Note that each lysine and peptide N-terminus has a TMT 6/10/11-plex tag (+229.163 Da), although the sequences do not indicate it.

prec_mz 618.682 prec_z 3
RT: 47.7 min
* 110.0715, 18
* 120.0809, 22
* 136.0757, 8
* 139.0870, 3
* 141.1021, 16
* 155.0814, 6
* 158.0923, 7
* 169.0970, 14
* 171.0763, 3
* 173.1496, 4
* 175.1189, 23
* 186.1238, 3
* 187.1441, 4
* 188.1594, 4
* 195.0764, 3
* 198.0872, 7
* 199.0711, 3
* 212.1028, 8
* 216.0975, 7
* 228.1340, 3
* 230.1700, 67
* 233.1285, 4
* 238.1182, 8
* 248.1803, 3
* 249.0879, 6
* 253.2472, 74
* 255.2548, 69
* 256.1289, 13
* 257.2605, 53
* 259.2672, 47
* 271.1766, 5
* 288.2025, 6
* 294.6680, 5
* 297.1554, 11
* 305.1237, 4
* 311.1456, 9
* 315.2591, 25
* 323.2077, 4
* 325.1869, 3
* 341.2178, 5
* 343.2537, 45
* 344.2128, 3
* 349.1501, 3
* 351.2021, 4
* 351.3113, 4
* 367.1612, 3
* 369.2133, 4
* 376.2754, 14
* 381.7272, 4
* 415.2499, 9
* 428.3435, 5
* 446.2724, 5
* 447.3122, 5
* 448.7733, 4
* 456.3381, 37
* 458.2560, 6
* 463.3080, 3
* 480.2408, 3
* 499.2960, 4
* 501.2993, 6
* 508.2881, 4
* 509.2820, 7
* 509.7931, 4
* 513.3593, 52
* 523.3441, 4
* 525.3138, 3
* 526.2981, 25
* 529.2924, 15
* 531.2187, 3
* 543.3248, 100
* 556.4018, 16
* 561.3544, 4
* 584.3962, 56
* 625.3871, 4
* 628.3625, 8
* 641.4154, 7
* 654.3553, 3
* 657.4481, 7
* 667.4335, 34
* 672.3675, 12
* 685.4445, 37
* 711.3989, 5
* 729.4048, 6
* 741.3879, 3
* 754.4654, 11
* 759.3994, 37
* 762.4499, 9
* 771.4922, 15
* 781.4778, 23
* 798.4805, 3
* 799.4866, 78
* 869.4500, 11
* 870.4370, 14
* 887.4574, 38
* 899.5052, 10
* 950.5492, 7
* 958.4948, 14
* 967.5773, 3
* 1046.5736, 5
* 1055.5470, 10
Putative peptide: IIGATNPAQSEPGTIR
Certainty: 99%
Mods: only the fixed ones
Chemical formula: C77[13C]4H137N22[15N]O26
Backbone bonds with an ion: 14 of 15
Explained peaks: 175.1189 [y1 +R] | 288.2025 [y2 +I] | 446.2724 [y4 +GT] | 543.3248 [y5 +P] | 672.3675 [y6 +E] | 759.3994 [y7 +S] | 887.4574 [y8 +Q] | 958.4948 [y9 +A] | 1055.5470 [y10 +P] | 343.2537 [b1 +I] | 456.3381 [b2 +I] | 513.3593 [b3 +G] | 584.3962 [b4 +A] | 685.4445 [b5 +T] | 799.4866 [b6 +N] | 967.5773 [b8 +PA] | 158.0923 [y1-NH3] | 271.1766 [y2-NH3] | 186.1238 [y3-H2O++] | 525.3138 [y5-H2O] | 526.2981 [y5-NH3] | 654.3553 [y6-H2O] | 741.3879 [y7-H2O] | 869.4500 [y8-H2O] | 870.4370 [y8-NH3] | 667.4335 [b5-H2O] | 781.4778 [b6-H2O] | 950.5492 [b8-NH3] | 315.2591 [a1] | 428.3435 [a2] | 556.4018 [a4] | 657.4481 [a5] | 771.4922 [a6] | 141.1021 [internal PA-CO] | 155.0814 [internal PG] | 169.0970 [internal PA] | 198.0872 [internal TN-H2O] | 212.1028 [internal NP] | 216.0975 [internal TN] | 238.1182 [internal PGT-H2O] | 256.1289 [internal PGT] | 297.1554 [internal PAQ] | 369.2133 [internal PGTI] | 230.1700 [cleaved tag]

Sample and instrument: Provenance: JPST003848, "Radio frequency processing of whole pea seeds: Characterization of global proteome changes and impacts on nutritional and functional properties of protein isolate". The sample material stems from Lathyrus oleraceus subsp. oleraceus. Conditions of this sample: material: seed protein isolate. Proteolysis: trypsin. For these measurements the instrument was Q Exactive.